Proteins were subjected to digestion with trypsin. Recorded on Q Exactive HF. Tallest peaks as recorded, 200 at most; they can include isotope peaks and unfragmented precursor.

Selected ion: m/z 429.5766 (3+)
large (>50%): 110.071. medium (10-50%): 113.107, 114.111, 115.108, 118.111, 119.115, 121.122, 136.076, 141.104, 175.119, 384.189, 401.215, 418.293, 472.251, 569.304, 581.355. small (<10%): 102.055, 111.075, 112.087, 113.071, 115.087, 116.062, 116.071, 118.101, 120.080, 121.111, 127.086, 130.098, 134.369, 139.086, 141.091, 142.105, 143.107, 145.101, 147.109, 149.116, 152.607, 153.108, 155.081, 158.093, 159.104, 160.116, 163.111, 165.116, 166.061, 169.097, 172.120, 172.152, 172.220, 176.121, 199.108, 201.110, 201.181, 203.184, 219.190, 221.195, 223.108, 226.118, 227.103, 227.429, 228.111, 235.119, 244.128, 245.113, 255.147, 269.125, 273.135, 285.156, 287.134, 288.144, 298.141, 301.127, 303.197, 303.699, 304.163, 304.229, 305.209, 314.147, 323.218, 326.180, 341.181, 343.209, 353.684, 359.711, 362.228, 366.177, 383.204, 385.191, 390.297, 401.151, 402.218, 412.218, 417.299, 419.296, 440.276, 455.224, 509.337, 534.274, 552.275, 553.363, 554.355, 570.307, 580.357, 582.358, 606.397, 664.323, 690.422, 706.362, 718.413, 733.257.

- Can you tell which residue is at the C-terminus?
  Arginine, i.e. R.

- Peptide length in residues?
  The peptide is 8 residues long.

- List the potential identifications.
  [iTRAQ8plex]-LYHPAPER
Confidence: 99%

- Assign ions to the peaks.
  - 110.07: immonium H
- 418.29: b1
- 569.30: y5
- 175.12: y1
- 136.08: immonium Y
- 401.22: y3
- 118.11: reporter
- 114.11: reporter
- 384.19: y3-NH3
- 115.11: reporter
- 113.11: reporter
- 121.12: reporter
- 581.36: b2
- 141.10: internal-PA-CO
- 472.25: y4
- 119.12: reporter
- 553.36: a2
- 169.10: internal-PA
- 227.10: internal-PE
- 390.30: a1
- 199.11: internal-PE-CO
- 570.31: y5 isotope
- 419.30: b1 isotope
- 455.22: y4-NH3
- 111.08: immonium H isotope
- 158.09: y1-NH3
- 359.71: b3^2+
- 285.16: y5^2+
- 552.28: y5-NH3
- 112.09: immonium R-NH3
- 287.13: y2-NH3
- 235.12: internal-HP
- 385.19: y3-NH3 isotope
- 201.11: y3^2+
- 402.22: y3 isotope
- 582.36: b2 isotope
- 718.41: b3
- 690.42: a3
- 273.14: internal-YH-CO
- 121.11: reporter
- 383.20: y3-H2O
- 118.10: reporter
- 353.68: y6^2+
- 298.14: internal-APE
- 142.11: internal-PA-CO isotope
- 301.13: internal-YH
- 304.16: y2
- 176.12: y1 isotope
- 706.36: y6
- 102.06: immonium E

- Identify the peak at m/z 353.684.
  m/z 353.684, ion y6^2+, the last 6 residues (HPAPER), charge 2+.